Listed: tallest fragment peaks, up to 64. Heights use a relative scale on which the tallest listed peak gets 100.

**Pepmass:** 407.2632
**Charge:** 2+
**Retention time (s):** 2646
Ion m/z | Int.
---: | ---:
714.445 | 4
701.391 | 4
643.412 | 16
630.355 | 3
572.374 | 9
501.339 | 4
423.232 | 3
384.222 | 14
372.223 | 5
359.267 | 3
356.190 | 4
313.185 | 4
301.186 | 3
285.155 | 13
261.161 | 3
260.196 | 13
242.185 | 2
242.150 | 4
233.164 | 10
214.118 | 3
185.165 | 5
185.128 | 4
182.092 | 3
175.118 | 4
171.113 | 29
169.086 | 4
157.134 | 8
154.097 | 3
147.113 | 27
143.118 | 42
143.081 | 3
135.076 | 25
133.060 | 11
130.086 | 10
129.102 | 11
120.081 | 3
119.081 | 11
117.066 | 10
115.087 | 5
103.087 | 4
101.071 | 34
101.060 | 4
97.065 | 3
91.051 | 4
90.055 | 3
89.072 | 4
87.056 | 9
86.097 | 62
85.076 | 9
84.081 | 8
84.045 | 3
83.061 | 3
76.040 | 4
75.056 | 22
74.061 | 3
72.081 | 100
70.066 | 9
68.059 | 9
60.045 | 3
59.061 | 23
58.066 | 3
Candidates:
1. VAAAAAVIK [confident]
Modifications: none | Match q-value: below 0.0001 | From protein: VHS domain-containing protein (CHLRE_06g292000v5, A0A2K3DQG7) | Protein positions: 528-536 | Organism: Chlamydomonas reinhardtii | Precursor neutral mass: 812.512 Da
Ions assigned: immonium V at 72.08, immonium K-NH3 at 84.08, immonium L/I at 86.10, int(AA-CO) at 115.09, y1-H2O+ at 129.10, y1-NH3+ at 130.09, int(AA) at 143.08, a2+ at 143.12, y1+ at 147.11, b2+ at 171.11, int(AAA) at 214.12, b3+ at 242.15, y2-H2O+ at 242.19, y2+ at 260.20, int(AAAA) at 285.16, b4+ at 313.19, y3+ at 359.27, b5+ at 384.22, y5+ at 501.34, y6+ at 572.37, y7+ at 643.41, y8+ at 714.45

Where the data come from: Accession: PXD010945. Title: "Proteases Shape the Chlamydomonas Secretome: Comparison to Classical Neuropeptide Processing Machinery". The sample derives from Chlamydomonas reinhardtii. Digest: trypsin. Acquisition instrument: Orbitrap Fusion.